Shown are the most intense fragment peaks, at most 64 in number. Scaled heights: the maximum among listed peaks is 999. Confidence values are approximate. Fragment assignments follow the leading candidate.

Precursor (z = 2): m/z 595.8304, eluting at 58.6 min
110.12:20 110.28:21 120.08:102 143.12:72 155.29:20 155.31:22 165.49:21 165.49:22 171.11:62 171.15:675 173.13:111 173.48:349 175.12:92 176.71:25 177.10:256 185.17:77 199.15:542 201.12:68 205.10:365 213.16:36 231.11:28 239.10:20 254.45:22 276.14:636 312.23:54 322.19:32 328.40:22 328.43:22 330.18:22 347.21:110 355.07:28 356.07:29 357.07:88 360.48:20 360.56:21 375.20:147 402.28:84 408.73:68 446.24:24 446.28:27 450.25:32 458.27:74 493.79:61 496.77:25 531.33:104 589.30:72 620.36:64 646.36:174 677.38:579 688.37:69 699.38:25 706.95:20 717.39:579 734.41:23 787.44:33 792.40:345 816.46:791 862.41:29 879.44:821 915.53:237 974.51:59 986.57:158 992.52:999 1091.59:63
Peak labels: y1 175.12, y2 322.19, y3 450.25, y5 620.36, y6 677.38, y7 792.40, y8 879.44, y9 992.52, y9^2 496.77, y10 1091.59, b2 199.15, b3 312.23, y8-NH3 862.41, y9-H2O 974.51, a2 171.15, int GL-CO 143.12, int GL 171.11, int LS-CO 173.13, int VL-CO 185.17, int LS 201.12, int VL 213.16, int QF 276.14, int GLQF 446.24, imm(F) 120.08
Candidates, best first: {"VVLSDGGLQFR": 0.99}
Modified residues: none
Chemical formula: C53H87N15O16
Share of listed intensity explained: 57%

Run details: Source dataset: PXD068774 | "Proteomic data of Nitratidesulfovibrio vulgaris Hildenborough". Sample source (organism): Nitratidesulfovibrio vulgaris str. Hildenborough. The study examines how the sulfonamide antibiotic sulfamethoxazole (SMX) affects the physiology and proteome of the sulfate-reducing bacterium Nitratidesulfovibrio vulgaris Hildenborough, which transforms SMX anaerobically. Triplicate cultures grown on hydrogen plus acetate with sulfate, with or without 100 µM SMX, and SMX cultures grown with lactate and sulfate were harvested in stationary phase for label-free shotgun proteomics. Sample conditions: strain: Hildenborough DSM 644; material: whole cell pellet; treatment: no sulfamethoxazole; dose: 0 µM; medium: hydrogen, acetate, sulfate; time: day 31, late stationary phase; extract: tryptic digest of crude extract. Protease for the digest: trypsin. The measurements used Orbitrap Fusion as the mass spectrometer and HCD for fragmentation.